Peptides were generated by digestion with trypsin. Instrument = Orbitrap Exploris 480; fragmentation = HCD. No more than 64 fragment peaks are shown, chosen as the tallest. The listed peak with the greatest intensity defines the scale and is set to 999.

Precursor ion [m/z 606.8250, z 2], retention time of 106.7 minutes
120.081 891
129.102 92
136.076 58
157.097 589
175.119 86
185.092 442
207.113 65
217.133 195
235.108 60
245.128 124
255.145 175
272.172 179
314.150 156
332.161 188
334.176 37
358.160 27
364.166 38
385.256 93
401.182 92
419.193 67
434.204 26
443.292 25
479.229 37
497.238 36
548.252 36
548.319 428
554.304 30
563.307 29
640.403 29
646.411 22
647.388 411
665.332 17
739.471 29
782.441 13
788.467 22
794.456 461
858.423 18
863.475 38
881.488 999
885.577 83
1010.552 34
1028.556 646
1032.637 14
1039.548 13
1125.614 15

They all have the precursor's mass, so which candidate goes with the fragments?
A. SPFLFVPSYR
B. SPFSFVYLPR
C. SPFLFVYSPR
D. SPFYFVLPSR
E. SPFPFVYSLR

Selected: B, SPFSFVYLPR. Matched b and y fragment ions: 7 for A, 14 for B, 8 for C, 7 for D and 7 for E.

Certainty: 99%
Peak identities: y7 881.488, Imm-F 120.081, y8 1028.556, a2 157.097, y6 794.456, b2 185.092, y4 548.319, y5 647.388, internal PF-CO 217.133, b3 332.161, y2 272.172, y2-NH3 255.145, b3-H2O 314.150, internal PF 245.128, y3 385.256, b4-H2O 401.182, y1 175.119, b4 419.193, internal FS-CO 207.113, internal FS 235.108, Imm-Y 136.076, y7-H2O 863.475, internal SFV 334.176, internal PFSF 479.229, b5-H2O 548.252, internal SFVY 497.238, y8-H2O 1010.552, y9-H2O(2+) 554.304, y9(2+) 563.307, b6 665.332, y9 1125.614